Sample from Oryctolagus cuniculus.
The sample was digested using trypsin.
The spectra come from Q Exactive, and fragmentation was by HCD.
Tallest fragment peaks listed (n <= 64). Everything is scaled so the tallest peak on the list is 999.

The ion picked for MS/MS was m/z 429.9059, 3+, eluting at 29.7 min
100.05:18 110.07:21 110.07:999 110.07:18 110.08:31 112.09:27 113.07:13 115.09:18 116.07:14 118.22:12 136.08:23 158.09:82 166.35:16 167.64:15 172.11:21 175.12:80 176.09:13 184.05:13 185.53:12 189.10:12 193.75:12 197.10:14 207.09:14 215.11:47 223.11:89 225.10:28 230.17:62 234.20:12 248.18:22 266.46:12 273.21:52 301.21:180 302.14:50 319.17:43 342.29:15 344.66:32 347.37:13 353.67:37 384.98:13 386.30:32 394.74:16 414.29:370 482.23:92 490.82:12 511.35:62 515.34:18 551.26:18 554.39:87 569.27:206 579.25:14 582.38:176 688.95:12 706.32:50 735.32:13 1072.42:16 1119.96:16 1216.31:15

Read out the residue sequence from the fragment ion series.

The 3+ precursor ion, m/z 429.9059, has neutral mass 1286.696 Da.

y series from the C-terminal end, starting value H2O + H+ (19.018):
y1 175.12: +156.10 = R
y3 319.17: +144.05 = tentatively G + S, order unknown
y4 482.23: +163.06 = Y
y5 569.27: +87.04 = S
y6 706.32: +137.05 = H
Mass difference, last y ion to MH+: 581.38 = a gap of unknown composition

b fragments, read from the N-terminus, starting with one proton (1.007):
b1 301.21: +300.20 = A with the terminal +229.16
b2 414.29: +113.08 = L/I
b3 511.35: +97.06 = P
b4 582.38: +71.03 = A

From these steps alone: (tmt)-ALPAHSY[144.05]R. Any L could be I.

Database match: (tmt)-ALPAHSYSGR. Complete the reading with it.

SG weighs 144.053, for the gap of 144.05.
Its calculated mass is 1286.693 Da, and the precursor gives 1286.696.

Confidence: 99%
Peak identities:
110.07,Imm-H
414.29,b2
569.27,y5
301.21,b1
582.38,b4
482.23,y4
554.39,a4
158.09,y1-NH3
175.12,y1
230.17,intact tag
511.35,b3
273.21,a1
706.32,y6
302.14,y3-NH3
215.11,y2-NH3
319.17,y3
353.67,y6++
344.66,y6-H2O++
386.30,a2
225.10,internal HS
112.09,Imm-R-NH3
136.08,Imm-Y
551.26,y5-H2O
394.74,b6-H2O++
197.10,internal HS-CO
207.09,internal HS-H2O